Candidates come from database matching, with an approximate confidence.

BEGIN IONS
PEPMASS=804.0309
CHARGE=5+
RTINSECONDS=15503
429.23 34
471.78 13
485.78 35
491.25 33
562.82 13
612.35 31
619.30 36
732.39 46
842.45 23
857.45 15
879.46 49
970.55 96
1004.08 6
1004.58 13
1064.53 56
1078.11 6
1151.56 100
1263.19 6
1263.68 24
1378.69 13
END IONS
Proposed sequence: LLHIHENIPGVLSEINKVFAENGINISGQFLQTNEK (very likely)
Modifications: none | Calculated mass: 4015.1167 Da | Precursor mass error: +0.3 ppm | Explained intensity: 93% | From protein: D-3-phosphoglycerate dehydrogenase (serA, Q88CM5) | Residues: 341-376 | Organism: Pseudomonas putida | Order taken from the database: L1-N7, P9-G10, L12-V18, F19-G23, N25-I26, G28-Q29, T33-K36
Marked peaks: 429.23 = b7++; 485.78 = b8++; 491.25 = y4; 562.82 = b10++; 612.35 = b11++; 619.30 = y5; 732.39 = y6; 842.45 = b23+++; 857.45 = b7; 879.46 = y7; 970.55 = b8; 1004.08 = b18++; 1004.58 = b18++ 13C; 1064.53 = y9; 1151.56 = y10; 1263.19 = b23++; 1378.69 = y12

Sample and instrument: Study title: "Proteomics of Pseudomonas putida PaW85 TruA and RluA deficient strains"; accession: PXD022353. Taxonomy: Pseudomonas putida KT2440. The sample: strain: PaW85 (KT2440 isogenic); material: whole cells; genotype: wild type; medium: M9 glucose + casamino acids; time: mid-log phase. The protease here was trypsin. The mass spectrometer was LTQ Orbitrap XL.